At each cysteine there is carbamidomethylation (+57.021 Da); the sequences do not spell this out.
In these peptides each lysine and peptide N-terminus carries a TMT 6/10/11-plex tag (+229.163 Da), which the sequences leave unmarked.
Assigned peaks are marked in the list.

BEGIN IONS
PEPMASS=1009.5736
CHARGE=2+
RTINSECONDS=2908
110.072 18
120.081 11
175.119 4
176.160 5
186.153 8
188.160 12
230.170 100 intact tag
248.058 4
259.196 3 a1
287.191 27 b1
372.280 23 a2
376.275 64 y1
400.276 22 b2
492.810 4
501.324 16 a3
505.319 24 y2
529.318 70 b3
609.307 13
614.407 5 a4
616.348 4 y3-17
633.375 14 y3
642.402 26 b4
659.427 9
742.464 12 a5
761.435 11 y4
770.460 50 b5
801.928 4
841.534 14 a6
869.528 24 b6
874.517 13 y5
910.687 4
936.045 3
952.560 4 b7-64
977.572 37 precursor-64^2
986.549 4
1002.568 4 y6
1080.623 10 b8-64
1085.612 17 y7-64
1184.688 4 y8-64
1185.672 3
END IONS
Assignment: GLELQVM[Oxidation]QLQQEK
Confidence: almost certain
Molecular formula: C82[13C]8H154N20[15N]2O27S
Calculated mass: 2017.1284 Da
Precursor error: +2.1 ppm
Bonds covered: 12 of 12
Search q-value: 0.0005
Source protein: FYVE and coiled-coil domain-containing protein 1 (Fyco1, Q8VDC1)
Position in protein: 905-917
Stretches of unproven order: none

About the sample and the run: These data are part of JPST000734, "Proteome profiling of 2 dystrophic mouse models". The sample comes from Mus musculus. The digestion used trypsin. MS2 spectra: HCD, acquired on Q Exactive.